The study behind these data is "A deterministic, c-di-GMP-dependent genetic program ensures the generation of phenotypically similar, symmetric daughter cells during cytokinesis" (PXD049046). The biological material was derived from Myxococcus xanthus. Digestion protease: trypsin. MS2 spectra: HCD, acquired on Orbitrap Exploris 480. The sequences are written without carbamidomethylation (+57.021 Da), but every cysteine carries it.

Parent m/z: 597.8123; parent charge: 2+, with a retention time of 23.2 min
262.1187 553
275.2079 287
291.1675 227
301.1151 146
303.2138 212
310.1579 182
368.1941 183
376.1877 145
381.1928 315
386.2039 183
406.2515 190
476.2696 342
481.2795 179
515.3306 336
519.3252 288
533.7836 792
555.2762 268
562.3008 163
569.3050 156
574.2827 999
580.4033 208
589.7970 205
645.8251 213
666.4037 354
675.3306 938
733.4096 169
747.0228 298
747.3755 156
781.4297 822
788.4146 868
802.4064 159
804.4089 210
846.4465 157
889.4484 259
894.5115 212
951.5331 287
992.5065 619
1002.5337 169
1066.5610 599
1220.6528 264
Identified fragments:
mz,ion
275.21,y2 +KK
406.25,y3 +M
519.33,y4 +L
666.40,y5 +F
781.43,y6 +D
894.51,y7 +I
951.53,y8 +G
476.27,y8^2+
1066.56,y9 +N(+0.98)
533.78,y9^2+
569.31,y10^2+ +A
301.12,b4
376.19,int. IDF
Ranking:
* GAN(+0.98)GIDFLMKK, probability 99%
Modified residues: deamidation on N3; Elemental formula: C53H87N13O16S; Theoretical neutral mass: 1193.6114 Da; Mass error: -1.2 ppm; Bonds covered: 9 of 10; Precursor neutral mass: 1193.610 Da